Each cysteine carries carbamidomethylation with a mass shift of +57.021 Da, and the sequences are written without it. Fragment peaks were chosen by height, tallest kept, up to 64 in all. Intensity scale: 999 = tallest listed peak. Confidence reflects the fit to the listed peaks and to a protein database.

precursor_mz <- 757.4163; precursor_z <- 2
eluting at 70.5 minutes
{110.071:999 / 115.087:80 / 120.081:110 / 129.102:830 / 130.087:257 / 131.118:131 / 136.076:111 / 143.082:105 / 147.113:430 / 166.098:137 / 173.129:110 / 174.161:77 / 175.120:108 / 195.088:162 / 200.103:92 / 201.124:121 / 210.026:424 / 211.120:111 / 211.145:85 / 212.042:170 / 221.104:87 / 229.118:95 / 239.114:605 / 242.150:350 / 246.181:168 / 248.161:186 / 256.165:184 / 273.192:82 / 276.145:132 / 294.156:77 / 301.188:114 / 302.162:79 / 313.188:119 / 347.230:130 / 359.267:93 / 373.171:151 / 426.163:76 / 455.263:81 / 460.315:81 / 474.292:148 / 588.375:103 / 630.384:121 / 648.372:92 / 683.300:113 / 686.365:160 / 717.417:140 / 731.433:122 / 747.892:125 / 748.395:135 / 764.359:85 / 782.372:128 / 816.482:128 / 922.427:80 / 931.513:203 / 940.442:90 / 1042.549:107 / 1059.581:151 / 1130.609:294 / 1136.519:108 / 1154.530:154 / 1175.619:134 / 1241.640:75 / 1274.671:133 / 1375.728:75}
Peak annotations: 147.113 = y1 +K, 248.161 = y2 +T, 347.230 = y3 +V, 460.315 = y4 +L, 588.375 = y5 +Q, 717.417 = y6 +E, 816.482 = y7 +V, 931.513 = y8 +D, 1059.581 = y9 +Q, 1130.609 = y10 +A, 143.082 = b2 +AA, 256.165 = b3 +L, 455.263 = b5 +QA, 129.102 = y1-H2O, 130.087 = y1-NH3, 1042.549 = y9-NH3, 1241.640 = y11-NH3, 115.087 = a2, 313.188 = int. ALQ
Match: AALQAQDVEQLVTK
Conf.: confident
Close rivals: none
Chemical formula: C65H112N18O23 | Theoretical neutral mass: 1512.8148 Da | Error: +2.2 ppm | Explained intensity: 34% | Cleavages seen: 12 of 13 | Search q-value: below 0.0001 | From protein: Brix domain-containing protein (BN1205_021180, B9Q483) | Protein positions: 173-186 | Measured neutral mass: 1512.818 Da

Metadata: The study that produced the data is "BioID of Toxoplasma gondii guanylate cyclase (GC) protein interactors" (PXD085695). The sample analysed here came from Toxoplasma gondii RH. Conditions of this sample: strain: RH; material: tachyzoites (purified from human foreskin fibroblasts); treatment: biotin 160 µM; time: 18 h; medium: D10 medium on human foreskin fibroblasts; extract: streptavidin pull-down of biotinylated proteins, on-bead trypsin digest. Digestion protease: trypsin. Instrument used: Q Exactive.